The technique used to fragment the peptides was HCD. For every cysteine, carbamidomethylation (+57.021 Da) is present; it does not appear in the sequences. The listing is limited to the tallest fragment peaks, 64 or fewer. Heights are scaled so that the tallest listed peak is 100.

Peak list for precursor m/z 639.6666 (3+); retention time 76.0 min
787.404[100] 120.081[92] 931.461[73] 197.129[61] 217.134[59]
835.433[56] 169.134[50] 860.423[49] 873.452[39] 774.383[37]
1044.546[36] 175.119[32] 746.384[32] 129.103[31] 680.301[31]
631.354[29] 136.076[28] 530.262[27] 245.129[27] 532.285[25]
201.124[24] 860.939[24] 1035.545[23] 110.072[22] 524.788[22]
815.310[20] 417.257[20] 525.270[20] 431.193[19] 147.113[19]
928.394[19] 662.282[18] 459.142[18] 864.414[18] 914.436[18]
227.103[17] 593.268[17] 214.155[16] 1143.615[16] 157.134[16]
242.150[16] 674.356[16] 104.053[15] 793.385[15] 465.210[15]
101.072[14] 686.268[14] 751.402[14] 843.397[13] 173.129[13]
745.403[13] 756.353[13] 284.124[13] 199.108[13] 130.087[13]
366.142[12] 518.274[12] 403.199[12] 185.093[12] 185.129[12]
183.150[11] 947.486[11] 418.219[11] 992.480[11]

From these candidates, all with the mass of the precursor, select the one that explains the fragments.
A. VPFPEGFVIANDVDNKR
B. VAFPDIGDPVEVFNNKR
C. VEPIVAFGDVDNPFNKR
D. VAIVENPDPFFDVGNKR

Candidate A.

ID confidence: confident, 99%
Fragment ions: 120.081 [immonium F], 157.134 [int(IA-28)], 169.134 [a2], 175.119 [y1], 185.129 [int(IA)], 197.129 [b2], 199.108 [int(PE-28)], 217.134 [int(PF-28)], 227.103 [int(PE)], 245.129 [int(PF)], 284.124 [int(PEG)], 417.257 [y3], 431.193 [int(FPEG)], 525.270 [y14(3+)], 530.262 [int(PEGFV)], 532.285 [y4], 631.354 [y5], 674.356 [y12(2+)], 746.384 [y6], 774.383 [b7], 787.404 [y14(2+)], 843.397 [y7-17], 860.423 [y7], 860.939 [y15(2+)], 873.452 [b8], 914.436 [y8-17], 931.461 [y8], 1044.546 [y9], 1143.615 [y10]